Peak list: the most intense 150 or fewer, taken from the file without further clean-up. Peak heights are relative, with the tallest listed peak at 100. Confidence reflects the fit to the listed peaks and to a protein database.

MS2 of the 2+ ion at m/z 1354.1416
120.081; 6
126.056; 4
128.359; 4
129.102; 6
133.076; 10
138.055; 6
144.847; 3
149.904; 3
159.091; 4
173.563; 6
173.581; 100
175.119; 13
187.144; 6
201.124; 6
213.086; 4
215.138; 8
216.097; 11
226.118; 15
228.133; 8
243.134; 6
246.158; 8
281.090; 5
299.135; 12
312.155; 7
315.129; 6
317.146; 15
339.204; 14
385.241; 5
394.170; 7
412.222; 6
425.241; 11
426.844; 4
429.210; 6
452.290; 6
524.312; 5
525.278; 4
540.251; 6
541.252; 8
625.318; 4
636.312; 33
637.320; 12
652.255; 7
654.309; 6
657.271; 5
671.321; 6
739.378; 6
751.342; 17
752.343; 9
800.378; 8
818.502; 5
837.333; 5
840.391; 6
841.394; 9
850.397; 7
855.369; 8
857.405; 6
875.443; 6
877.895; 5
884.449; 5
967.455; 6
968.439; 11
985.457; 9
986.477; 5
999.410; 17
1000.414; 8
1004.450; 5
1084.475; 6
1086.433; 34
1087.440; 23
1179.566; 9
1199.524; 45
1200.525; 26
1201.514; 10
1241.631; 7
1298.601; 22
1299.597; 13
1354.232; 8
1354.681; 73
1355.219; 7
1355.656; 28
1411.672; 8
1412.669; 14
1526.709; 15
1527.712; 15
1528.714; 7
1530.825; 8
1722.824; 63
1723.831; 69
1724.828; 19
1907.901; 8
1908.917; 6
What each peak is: 175.119 y1, 246.158 y2, 636.312 y5, 751.342 y6, 850.397 y7, 999.410 y8, 1086.433 y9, 1199.524 y10, 1298.601 y11, 1411.672 y12, 1526.709 y13, 1722.824 y15, 1907.901 y17, 201.124 b2, 429.210 b5, 800.378 b8, 857.405 b9, 985.457 b10, 525.278 b6-NH3, 654.309 b7-NH3, 840.391 b9-NH3, 967.455 b10-H2O, 968.439 b10-NH3, 215.138 int(LE-CO), 226.118 int(QP), 228.133 int(GGL), 243.134 int(LE), 312.155 int(PVD), 315.129 int(EGQ), 425.241 int(PVDL), 524.312 int(PVDLV), 120.081 imm. F, 637.320 y5 iso1, 752.343 y6 iso1, 1000.414 y8 iso1, 1087.440 y9 iso1, 1200.525 y10 iso1, 1299.597 y11 iso1, 1527.712 y13 iso1, 1528.714 y13 iso2, 1723.831 y15 iso1, 1724.828 y15 iso2, 1908.917 y17 iso1
Peptide candidates:
* ISNGGLEEGQPVDLVLSC[Methylthio]VDNFEAR (prob. 99%)
Modifications: methylthio (MMTS) blocking on C18; Calculated monoisotopic mass: 2706.2629 Da; Precursor mass error: +2.1 ppm; Share of listed intensity explained: 55%; Taxon: Mus musculus

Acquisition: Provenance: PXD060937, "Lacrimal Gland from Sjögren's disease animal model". Organism: Mus musculus. The study compares the lacrimal gland proteome of a mouse model of Sjögren's disease and aqueous-deficient dry eye with wild-type control mice. Lacrimal glands from 38-week-old male NOD-derived NOR/LtJ mice and age- and sex-matched BALB/c controls were analysed by label-free quantitative proteomics. Experimental condition: material: lacrimal gland; strain: NOR/LtJ (NOD-derived); health: Sjögren's disease model (dry eye); time: 38 weeks of age; extract: urea lysate, S-Trap tryptic digest. The protein sample was treated with trypsin for digestion. The peptide ions were fragmented by HCD; the mass spectrometer was Orbitrap Fusion ETD.